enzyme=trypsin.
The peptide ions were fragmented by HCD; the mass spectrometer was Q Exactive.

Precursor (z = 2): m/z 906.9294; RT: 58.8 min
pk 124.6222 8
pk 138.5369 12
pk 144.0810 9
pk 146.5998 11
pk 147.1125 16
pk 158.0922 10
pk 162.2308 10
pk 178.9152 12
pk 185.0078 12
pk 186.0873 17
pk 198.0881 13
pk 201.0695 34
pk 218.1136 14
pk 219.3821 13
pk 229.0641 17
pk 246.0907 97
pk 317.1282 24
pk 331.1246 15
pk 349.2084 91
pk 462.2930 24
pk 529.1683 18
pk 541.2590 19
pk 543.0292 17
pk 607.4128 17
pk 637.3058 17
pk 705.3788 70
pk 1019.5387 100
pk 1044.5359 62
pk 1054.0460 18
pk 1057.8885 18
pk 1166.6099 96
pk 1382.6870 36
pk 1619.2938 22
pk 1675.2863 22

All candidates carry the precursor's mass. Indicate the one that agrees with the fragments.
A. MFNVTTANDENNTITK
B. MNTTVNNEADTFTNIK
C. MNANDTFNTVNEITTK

C
b and y ions with a match: 2 for A, 2 for B and 9 for C.

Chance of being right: 0.99
Annotation:
147.1125,y1
158.0922,internal-NA-28
186.0873,internal-NA
229.0641,b2-17
246.0907,b2
317.1282,b3
331.1246,internal-NDT
349.2084,y3
462.2930,y4
529.1683,b5-17
705.3788,y6
1019.5387,y9
1166.6099,y10
1382.6870,y12